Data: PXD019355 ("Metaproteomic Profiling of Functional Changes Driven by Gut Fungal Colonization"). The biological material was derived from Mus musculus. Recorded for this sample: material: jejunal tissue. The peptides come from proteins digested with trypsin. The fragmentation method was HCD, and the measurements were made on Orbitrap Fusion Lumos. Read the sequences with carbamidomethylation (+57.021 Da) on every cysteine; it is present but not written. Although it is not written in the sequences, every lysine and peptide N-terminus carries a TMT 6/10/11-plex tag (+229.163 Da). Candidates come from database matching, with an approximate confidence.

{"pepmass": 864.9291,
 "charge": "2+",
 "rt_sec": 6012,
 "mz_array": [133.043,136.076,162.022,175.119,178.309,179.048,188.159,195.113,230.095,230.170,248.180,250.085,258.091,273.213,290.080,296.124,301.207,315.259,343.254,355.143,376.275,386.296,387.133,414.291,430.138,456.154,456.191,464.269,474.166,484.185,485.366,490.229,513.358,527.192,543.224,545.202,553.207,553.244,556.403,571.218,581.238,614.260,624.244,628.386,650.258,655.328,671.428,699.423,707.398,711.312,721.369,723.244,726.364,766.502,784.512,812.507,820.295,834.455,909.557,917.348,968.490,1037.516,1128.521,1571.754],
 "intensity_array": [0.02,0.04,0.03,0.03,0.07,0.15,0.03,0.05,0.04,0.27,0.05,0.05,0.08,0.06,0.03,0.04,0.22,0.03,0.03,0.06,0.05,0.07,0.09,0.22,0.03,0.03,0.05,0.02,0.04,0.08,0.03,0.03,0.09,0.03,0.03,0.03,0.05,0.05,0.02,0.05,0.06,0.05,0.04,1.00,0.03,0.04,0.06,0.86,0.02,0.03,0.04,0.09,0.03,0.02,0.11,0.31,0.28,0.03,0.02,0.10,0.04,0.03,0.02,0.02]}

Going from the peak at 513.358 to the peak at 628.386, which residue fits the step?
Peak-to-peak difference 115.028; matches aspartate (D), residue mass 115.027.

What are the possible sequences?
AIVDALPPPCESAC (confidence 0.99)

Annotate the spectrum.
133.043 = immonium C(cam) | 179.048 = y1 | 195.113 = int. PP | 230.095 = int. PC-CO | 230.170 = tag ion | 250.085 = y2 | 258.091 = int. PC | 273.213 = a1 | 290.080 = int. CE | 301.207 = b1 | 355.143 = int. PPC | 386.296 = a2 | 387.133 = int. PCE | 414.291 = b2 | 474.166 = int. PCES | 484.185 = int. PPCE | 485.366 = a3 | 513.358 = b3 | 545.202 = int. PCESA | 571.218 = int. PPCES | 581.238 = int. PPPCE | 628.386 = b4 | 671.428 = a5 | 699.423 = b5 | 723.244 = y6 | 784.512 = a6 | 812.507 = b6 | 820.295 = y7 | 909.557 = b7 | 917.348 = y8

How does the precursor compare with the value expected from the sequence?
Since the calculated m/z is 864.9285, the error works out to +0.6 ppm.

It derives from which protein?
Inorganic pyrophosphatase (Ppa1, Q9D819), residues 261 to 274.

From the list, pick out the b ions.
b1, b2, b3, b4, b5, b6 and b7.

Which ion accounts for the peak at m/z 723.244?
Assignment for m/z 723.244: y6, i.e. the last 6 residues (PCESAC), charge 1+.